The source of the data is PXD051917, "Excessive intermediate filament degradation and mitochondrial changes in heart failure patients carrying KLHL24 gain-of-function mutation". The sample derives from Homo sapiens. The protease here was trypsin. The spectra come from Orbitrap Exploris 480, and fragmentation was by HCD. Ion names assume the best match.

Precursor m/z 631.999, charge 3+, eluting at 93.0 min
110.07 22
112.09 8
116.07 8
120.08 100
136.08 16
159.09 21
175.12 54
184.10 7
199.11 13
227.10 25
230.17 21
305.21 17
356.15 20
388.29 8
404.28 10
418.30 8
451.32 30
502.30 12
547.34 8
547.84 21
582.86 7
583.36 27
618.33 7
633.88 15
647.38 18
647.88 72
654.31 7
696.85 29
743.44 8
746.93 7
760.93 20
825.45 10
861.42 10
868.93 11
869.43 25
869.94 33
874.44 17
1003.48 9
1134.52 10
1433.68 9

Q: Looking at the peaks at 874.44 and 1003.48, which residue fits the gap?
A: The gap equals 129.04 and corresponds to glutamate (E), which has a residue mass of 129.04.

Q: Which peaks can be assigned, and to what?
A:
- 175.12: y1
- 502.30: y4
- 874.44: y7
- 1003.48: y8
- 1134.52: y9
- 1433.68: y12
- 696.85: b9++
- 743.44: b4-NH3
- 112.09: immonium R-NH3
- 159.09: immonium W
- 305.21: cleaved tag

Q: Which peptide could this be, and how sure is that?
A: {"(tmtpro)-RGLEMEGWEVVER": 0.99}